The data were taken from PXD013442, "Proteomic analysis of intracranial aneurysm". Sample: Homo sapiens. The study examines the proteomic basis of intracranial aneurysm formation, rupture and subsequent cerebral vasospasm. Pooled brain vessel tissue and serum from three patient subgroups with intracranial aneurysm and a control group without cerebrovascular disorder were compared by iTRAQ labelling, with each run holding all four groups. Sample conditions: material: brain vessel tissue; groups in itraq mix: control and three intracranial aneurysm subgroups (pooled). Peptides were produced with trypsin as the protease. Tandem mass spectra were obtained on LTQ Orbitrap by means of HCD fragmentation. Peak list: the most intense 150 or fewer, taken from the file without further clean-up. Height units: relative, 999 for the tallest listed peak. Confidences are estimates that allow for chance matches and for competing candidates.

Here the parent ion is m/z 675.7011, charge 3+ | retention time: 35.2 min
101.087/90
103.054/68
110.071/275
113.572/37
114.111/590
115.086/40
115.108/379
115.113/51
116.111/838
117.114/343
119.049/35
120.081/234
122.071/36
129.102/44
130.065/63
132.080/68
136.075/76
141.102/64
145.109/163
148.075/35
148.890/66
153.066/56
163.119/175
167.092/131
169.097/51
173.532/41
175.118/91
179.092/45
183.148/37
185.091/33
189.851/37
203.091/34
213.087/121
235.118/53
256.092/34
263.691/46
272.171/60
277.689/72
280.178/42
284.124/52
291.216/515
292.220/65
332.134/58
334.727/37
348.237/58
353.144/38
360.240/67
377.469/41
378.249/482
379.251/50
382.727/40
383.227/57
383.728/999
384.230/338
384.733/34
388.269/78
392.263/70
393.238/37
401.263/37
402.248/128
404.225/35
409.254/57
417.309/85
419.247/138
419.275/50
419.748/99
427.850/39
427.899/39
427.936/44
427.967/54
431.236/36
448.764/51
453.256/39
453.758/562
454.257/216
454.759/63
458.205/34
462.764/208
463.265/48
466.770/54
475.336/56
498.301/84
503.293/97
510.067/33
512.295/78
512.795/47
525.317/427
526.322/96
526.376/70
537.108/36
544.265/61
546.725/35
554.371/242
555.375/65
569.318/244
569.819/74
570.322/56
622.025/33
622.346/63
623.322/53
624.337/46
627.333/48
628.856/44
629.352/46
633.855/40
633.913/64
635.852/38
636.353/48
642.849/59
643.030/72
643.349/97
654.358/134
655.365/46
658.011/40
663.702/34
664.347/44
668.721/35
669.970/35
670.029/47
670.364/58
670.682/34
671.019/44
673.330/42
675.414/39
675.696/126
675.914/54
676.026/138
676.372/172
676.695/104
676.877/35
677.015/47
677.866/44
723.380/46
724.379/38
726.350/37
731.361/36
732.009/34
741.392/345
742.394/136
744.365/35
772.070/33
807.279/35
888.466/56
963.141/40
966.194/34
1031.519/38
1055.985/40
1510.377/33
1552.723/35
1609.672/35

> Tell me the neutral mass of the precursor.
It comes to 2024.081 Da, via (m/z − 1.00728) × 3.

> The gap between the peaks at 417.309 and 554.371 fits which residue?
Taking the difference yields 137.062, in agreement with histidine (H), residue mass 137.059.

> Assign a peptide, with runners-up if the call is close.
  [iTRAQ4plex]-K[iTRAQ4plex]HPDASVNFSEFSK[iTRAQ4plex] - near certain

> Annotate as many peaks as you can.
y1 (291.216) | y2 (378.249) | y3 (525.317) | y4 (654.358) | y5 (741.392) | y6 (888.466) | b1 (417.309) | b2 (554.371) | b2^2+ (277.689) | b4^2+ (383.728) | b5^2+ (419.247) | b6^2+ (462.764) | b7^2+ (512.295) | b8^2+ (569.318) | b9^2+ (642.849) | y2-H2O (360.240) | y4-H2O (636.353) | y5-H2O (723.380) | b6-H2O^2+ (453.758) | b7-H2O^2+ (503.293) | b9-H2O^2+ (633.855) | b10-NH3^2+ (677.866) | a2 (526.376) | parent-NH3^3+ (670.029) | parent^3+ (675.696) | int. PD-CO (185.091) | int. PD (213.087) | int. HP (235.118) | int. PDA (284.124) | H immonium (110.071) | F immonium (120.081) | whole tag (145.109) | tag reporter (114.111) | tag reporter (115.108) | tag reporter (115.113) | tag reporter (116.111) | tag reporter (117.114) | y1 isotope (292.220) | y2 isotope (379.251) | b4^2+ isotope (384.230) | b4^2+ 2nd isotope (384.733) | b5^2+ isotope (419.748) | b6-H2O^2+ isotope (454.257) | b6-H2O^2+ 2nd isotope (454.759) | b6^2+ isotope (463.265) | b7^2+ isotope (512.795) | y3 isotope (526.322) | b2 isotope (555.375) | b8^2+ isotope (569.819) | b8^2+ 2nd isotope (570.322) | y4 isotope (655.365) | parent-NH3^3+ isotope (670.364) | parent^3+ isotope (676.026) | y5-H2O isotope (724.379) | y5 isotope (742.394)

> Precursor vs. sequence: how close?
The computed m/z is 675.6970; the error is therefore +6.0 ppm.